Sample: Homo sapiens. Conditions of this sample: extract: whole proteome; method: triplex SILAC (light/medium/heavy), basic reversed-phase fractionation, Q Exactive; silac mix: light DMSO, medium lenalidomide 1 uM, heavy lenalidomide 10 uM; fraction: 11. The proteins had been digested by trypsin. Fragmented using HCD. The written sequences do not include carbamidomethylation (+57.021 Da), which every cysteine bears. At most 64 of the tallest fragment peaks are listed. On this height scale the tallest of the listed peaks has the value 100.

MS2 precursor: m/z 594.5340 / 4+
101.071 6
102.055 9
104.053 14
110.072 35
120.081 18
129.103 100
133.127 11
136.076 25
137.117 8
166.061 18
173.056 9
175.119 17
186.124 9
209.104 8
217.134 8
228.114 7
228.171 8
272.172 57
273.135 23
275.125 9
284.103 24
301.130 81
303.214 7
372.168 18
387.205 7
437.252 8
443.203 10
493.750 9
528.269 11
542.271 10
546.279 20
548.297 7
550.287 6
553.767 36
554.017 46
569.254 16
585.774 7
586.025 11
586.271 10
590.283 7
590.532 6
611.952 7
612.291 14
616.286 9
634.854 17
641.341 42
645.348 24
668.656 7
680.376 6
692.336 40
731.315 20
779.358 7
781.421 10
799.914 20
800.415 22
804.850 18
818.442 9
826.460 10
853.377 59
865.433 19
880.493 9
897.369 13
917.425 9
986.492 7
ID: YHAAVKPFGCEECGKGFVYR
How sure: 99%
Modifications: only the fixed ones | Elemental formula: C107H155N29O29S2 | Precursor mass error: +3.4 ppm | Share of listed intensity explained: 53% | Taxon: Homo sapiens | Measured neutral mass: 2374.107 Da | Order not shown by the fragments: G9-E12, G14-K15, G16-F17, V18-Y19
Fragment assignments:
- imm. E, 102.06
- imm. H, 110.07
- imm. F, 120.08
- imm. Y, 136.08
- y1, 175.12
- int(GK), 186.12
- int(HA), 209.10
- int(VK), 228.17
- a2, 273.14
- b2, 301.13
- b3, 372.17
- y3, 437.25
- b4, 443.20
- y8++, 493.75
- b5, 542.27
- y19++++, 553.77
- y19++++ 13C, 554.02
- y14+++, 569.25
- y15+++, 611.95
- y15+++ 13C, 612.29
- y5, 641.34
- y17+++, 668.66
- y18+++, 692.34
- y12++, 731.32
- y13++, 804.85
- y7, 826.46
- y14++, 853.38
- y15++, 917.43
- y8, 986.49